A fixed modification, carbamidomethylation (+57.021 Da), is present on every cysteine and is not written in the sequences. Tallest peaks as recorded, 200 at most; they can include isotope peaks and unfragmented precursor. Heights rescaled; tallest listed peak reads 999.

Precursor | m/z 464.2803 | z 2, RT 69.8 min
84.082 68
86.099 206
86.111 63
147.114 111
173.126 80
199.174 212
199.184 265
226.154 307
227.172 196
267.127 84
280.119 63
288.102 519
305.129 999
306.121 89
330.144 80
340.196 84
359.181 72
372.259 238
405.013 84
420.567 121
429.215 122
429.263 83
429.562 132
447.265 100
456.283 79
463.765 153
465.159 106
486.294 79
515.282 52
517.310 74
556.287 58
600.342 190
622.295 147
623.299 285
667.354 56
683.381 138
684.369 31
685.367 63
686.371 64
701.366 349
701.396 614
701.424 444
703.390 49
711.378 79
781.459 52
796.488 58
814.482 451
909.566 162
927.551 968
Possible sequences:
#1 LLTNNPKK	95%
Mods: none; Share of listed intensity explained: 30%; Species: Helicobacter pylori; Measured neutral mass: 926.546 Da; Order taken from the database: P6-K7
Assigned peaks:
  84.082 imm K-NH3
  86.099 imm L/I
  147.114 y1
  199.184 a2
  227.172 b2
  340.196 internal NPK
  372.259 y3
  486.294 y4
  600.342 y5
  683.381 y6-H2O
  684.369 y6-NH3
  701.396 y6
  781.459 b7
  814.482 y7

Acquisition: Recorded for this sample: organism: Helicobacter pylori. Digestion of the proteins employed trypsin.